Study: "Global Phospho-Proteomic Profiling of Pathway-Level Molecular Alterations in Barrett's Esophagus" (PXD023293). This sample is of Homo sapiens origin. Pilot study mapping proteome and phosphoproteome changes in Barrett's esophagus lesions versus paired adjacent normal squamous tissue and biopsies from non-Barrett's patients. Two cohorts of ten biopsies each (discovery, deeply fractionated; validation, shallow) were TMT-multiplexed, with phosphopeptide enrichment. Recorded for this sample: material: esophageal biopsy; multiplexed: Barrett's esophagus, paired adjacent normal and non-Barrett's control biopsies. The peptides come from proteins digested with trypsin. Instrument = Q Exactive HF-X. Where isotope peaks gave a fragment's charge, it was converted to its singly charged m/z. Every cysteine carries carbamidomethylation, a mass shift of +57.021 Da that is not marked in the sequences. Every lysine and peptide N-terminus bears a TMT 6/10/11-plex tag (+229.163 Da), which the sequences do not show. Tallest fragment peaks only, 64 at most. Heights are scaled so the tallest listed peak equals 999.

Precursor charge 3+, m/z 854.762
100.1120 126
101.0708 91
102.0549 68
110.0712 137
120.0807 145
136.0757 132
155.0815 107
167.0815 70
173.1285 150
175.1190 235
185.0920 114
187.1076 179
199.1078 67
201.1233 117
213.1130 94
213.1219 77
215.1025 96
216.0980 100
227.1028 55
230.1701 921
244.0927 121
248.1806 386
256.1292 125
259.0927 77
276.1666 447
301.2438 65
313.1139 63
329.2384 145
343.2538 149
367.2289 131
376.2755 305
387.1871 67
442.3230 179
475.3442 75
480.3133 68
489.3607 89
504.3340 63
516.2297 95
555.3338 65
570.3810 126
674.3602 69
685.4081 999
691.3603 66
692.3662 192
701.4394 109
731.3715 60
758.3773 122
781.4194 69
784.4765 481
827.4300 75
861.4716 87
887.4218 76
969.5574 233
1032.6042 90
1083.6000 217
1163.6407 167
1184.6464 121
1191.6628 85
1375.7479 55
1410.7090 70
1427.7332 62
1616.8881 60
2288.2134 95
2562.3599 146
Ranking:
1) LVQDVANNTNEEAGDGTTTATVL (confidence 0.90)
Modifications: only the fixed ones | Molecular formula: C103[13C]4H177N28[15N]O43 | Monoisotopic mass: 2561.2660 Da | Share of listed intensity explained: 39% | Bonds covered: 9 of 22 | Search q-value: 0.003 | Taxon: Homo sapiens | Observed mass: 2561.264 Da | Specificity: one end was not made by the enzyme | Residues the ladder does not order: A6-N7, N10-E11, E12-L23
Interpreted peaks: 101.0708 -> Q immonium; 102.0549 -> E immonium; 230.1701 -> tag ion; 244.0927 -> internal-AGD; 343.2538 -> b(1); 442.3230 -> b(2); 570.3810 -> b(3); 685.4081 -> b(4); 784.4765 -> b(5); 969.5574 -> b(7); 1083.6000 -> b(8); 1184.6464 -> b(9); 1410.7090 -> b(11)-NH3; 1427.7332 -> b(11)